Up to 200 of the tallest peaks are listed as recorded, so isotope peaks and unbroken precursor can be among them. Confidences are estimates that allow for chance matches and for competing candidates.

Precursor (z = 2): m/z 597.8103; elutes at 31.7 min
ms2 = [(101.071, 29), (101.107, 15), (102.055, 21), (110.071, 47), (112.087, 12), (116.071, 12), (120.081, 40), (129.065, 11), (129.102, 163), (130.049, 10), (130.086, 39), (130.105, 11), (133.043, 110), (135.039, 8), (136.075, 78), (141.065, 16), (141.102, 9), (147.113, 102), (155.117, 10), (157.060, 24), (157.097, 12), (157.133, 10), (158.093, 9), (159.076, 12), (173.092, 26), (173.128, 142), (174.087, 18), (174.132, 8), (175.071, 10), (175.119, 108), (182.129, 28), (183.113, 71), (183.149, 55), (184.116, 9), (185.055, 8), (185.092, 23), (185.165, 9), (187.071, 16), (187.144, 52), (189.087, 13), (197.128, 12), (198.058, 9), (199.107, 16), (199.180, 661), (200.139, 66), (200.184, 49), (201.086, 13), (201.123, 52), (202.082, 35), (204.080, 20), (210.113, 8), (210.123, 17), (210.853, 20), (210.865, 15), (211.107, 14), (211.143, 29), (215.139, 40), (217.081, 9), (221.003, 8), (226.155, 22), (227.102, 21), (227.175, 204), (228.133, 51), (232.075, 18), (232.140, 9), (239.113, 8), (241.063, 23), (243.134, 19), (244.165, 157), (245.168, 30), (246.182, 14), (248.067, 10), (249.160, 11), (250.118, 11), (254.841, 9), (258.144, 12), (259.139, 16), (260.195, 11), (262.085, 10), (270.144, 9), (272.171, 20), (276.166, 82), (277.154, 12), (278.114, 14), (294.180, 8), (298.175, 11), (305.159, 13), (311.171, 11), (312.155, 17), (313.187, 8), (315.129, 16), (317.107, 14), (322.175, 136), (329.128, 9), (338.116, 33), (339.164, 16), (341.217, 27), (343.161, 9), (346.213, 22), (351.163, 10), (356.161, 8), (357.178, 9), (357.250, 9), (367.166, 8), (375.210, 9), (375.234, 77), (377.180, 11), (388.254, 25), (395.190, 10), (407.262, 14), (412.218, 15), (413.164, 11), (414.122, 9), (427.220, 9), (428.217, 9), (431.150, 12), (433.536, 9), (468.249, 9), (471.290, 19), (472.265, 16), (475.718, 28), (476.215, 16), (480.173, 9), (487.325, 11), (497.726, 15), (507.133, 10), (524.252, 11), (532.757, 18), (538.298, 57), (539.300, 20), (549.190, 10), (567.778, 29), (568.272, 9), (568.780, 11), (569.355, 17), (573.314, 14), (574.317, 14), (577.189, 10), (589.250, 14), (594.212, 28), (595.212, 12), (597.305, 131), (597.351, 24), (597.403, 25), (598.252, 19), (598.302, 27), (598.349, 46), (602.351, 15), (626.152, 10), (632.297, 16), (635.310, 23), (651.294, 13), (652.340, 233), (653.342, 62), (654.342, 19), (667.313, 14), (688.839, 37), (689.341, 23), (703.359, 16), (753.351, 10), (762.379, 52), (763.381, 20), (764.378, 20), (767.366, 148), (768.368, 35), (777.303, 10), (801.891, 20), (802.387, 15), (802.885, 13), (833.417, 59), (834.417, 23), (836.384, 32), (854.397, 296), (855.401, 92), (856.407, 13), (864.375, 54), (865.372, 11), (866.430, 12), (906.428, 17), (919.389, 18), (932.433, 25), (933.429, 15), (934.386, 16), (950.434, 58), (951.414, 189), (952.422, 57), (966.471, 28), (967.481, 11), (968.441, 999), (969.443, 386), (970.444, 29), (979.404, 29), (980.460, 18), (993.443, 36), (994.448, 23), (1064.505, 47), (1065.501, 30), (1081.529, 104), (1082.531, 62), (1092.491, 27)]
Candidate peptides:
1) LLNSDNYVTR (prob. 99%)
Source protein: Calcium-binding protein 39-like (LOC116294103, A0A6P8HMB5)
Observed mass: 1193.606 Da
Residues the ladder does not order: none
Peak identities: 968.44 y8, 199.18 a2, 969.44 y8 iso1, 854.40 y7, 652.34 y5, 227.18 b2, 951.41 y8-NH3, 767.37 y6, 175.12 y1, 1081.53 y9, 855.40 y7 iso1, 276.17 y2, 136.08 immonium Y, 375.23 y3, 200.14 internal LN-CO, 1082.53 y9 iso1, 653.34 y5 iso1, 950.43 y8-H2O, 538.30 y4, 952.42 y8-NH3 iso1, 228.13 internal LN, 200.18 a2 iso1, 1064.51 y9-NH3, 768.37 y6 iso1, 202.08 internal NS, 836.38 y7-H2O, 1065.50 y9-NH3 iso1, 970.44 y8 iso2, 475.72 y8-H2O^2+, 341.22 b3, 635.31 y5-NH3, 539.30 y4 iso1, 654.34 y5 iso2, 532.76 y9-NH3^2+, 174.09 internal NS-CO, 259.14 y2-NH3, 476.22 y8-H2O^2+ iso1, 317.11 internal NSD, 278.11 internal NY, 856.41 y7 iso2, 431.15 internal NSDN, 112.09 immonium R-NH3, 250.12 internal NY-CO, 377.18 internal NYV, 480.17 internal SDNY, 158.09 y1-NH3
Apparently also in the isolation window: SLC(+57.02)AC(+57.02)DVAAVK (2+, m/z 597.29): 147.11 y1, 201.12 b2, 246.18 y2, 388.25 y4, 487.33 y5, 602.35 y6, 762.38 y7, 833.42 y8, 993.44 y9

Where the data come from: The biological source of the sample is Actinia fragacea. Experimental condition: material: nematocysts; extract: SDT buffer protein extract, trypsin digest. Proteins were cut into peptides with trypsin. For these measurements the instrument was Q Exactive HF.